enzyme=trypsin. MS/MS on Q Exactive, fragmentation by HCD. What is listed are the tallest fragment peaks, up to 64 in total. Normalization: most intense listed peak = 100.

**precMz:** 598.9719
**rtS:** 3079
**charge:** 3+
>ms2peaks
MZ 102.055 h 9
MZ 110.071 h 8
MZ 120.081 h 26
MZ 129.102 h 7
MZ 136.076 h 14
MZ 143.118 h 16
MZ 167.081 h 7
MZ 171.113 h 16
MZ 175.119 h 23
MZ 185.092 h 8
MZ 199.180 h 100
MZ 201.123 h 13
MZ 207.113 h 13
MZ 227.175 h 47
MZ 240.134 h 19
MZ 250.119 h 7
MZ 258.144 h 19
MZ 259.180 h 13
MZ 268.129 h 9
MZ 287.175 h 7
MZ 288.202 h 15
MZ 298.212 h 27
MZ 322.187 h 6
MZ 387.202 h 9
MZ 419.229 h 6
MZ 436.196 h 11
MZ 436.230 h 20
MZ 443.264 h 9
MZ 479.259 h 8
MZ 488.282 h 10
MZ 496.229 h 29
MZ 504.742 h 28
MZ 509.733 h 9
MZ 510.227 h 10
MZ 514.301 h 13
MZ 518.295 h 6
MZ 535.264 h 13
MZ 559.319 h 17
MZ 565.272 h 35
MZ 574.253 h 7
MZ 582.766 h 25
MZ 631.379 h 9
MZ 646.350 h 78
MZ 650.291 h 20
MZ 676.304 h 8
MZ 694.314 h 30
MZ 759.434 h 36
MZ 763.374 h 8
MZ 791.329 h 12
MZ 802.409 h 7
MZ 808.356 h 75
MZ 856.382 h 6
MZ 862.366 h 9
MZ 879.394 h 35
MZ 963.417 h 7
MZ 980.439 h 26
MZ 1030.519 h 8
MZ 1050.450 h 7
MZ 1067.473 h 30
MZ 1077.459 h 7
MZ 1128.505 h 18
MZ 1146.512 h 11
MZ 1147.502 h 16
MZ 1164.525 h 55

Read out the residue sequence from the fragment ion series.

In neutral form, the 3+ precursor at m/z 598.9719 has a mass of 1793.894 Da.

Stepping through the y ions from the C-terminus, beginning from water plus a proton (19.018):
y1 175.119: +156.101 = R
y2 322.187: +147.068 = F
y3 436.230: +114.043 = N
y4 565.272: +129.042 = E
y5 694.314: +129.042 = E
y6 808.356: +114.042 = N
y7 879.394: +71.038 = A
y8 980.439: +101.045 = T
y9 1067.473: +87.034 = S
y10 1164.525: +97.052 = P
From the last y ion to the whole peptide (MH+): 630.38 = a stretch that the mass alone does not identify

The b-ion series, read from the N-terminus, with a start of 1.007 (one proton):
b2 227.175: +226.168 = possibly L/I + L/I
b3 298.212: +71.037 = A
b 631.379: +333.167 = a gap consistent with F + W

Partial sequence: <226.168>A<333.167>PSTANEENFR.

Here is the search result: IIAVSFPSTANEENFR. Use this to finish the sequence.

II weighs 226.168, for the gap of 226.168.
VSF weighs 333.169, for the gap of 333.167.
Whole peptide: calculated 1793.895 Da, measured 1793.894.

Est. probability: 99%
Peak identities:
102.055: imm. E
120.081: imm. F
143.118: internal-AV-CO
167.081: internal-PS-H2O
171.113: internal-AV
175.119: y1+
185.092: internal-PS
199.180: a2+
227.175: b2+
240.134: internal-AVS-H2O
258.144: internal-AVS
298.212: b3+
322.187: y2+
436.230: y3+
565.272: y4+
574.253: y10-NH3++
582.766: y10++
631.379: b6+
676.304: y5-H2O+
694.314: y5+
791.329: y6-NH3+
808.356: y6+
862.366: y7-NH3+
879.394: y7+
963.417: y8-NH3+
980.439: y8+
1050.450: y9-NH3+
1067.473: y9+
1146.512: y10-H2O+
1147.502: y10-NH3+
1164.525: y10+